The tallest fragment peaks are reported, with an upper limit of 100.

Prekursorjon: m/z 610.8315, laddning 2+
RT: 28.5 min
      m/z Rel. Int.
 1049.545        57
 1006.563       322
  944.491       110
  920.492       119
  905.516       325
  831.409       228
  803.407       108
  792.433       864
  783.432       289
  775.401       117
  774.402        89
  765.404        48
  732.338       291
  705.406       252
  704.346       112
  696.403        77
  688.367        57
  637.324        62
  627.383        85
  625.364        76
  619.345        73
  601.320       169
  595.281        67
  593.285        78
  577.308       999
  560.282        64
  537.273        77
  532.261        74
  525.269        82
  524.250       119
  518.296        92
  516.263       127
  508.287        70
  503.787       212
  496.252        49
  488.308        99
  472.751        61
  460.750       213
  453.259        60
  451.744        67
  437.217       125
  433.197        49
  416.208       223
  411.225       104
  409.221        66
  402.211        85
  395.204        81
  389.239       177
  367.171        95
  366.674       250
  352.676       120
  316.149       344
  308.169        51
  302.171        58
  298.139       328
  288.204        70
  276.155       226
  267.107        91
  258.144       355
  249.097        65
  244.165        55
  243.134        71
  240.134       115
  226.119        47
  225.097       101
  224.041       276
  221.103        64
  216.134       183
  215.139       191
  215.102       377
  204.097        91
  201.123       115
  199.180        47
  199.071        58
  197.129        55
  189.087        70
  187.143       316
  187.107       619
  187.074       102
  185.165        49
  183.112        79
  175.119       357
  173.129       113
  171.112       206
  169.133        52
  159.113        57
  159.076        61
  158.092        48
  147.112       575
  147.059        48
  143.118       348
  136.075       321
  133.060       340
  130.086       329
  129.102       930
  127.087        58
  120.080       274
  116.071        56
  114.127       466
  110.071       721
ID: DVTLSKPSFAR, probability 0.99
Molecular formula: C54H89N15O17
Calculated mass: 1219.6561 Da
Mass error: -6.3 ppm
Bond coverage: 6 of 10
Organism: Homo sapiens
Neutral mass: 1219.648 Da
Residues whose order the peaks leave open: D1-V2, P7-A10
Ion assignments: 577.308 (y5); 792.433 (y7); 187.107 (a2); 215.102 (b2); 175.119 (y1); 316.149 (b3); 298.139 (b3-H2O); 905.516 (y8); 1006.563 (y9); 120.080 (imm(F)); 705.406 (y6); 503.787 (y9++); 516.263 (b5); 775.401 (y7-NH3); 411.225 (b4-H2O); 560.282 (y5-NH3); 453.259 (y8++); 302.171 (TLS internal); 158.092 (y1-NH3)

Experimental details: The material is from Homo sapiens. Sample conditions: strain: A549; material: cell lysate immunoprecipitate; genotype: FGFR3 overexpression; extract: anti-FLAG immunoprecipitation. The sample was digested using trypsin. The instrument in this experiment was Orbitrap Exploris 480; ions were fragmented by HCD.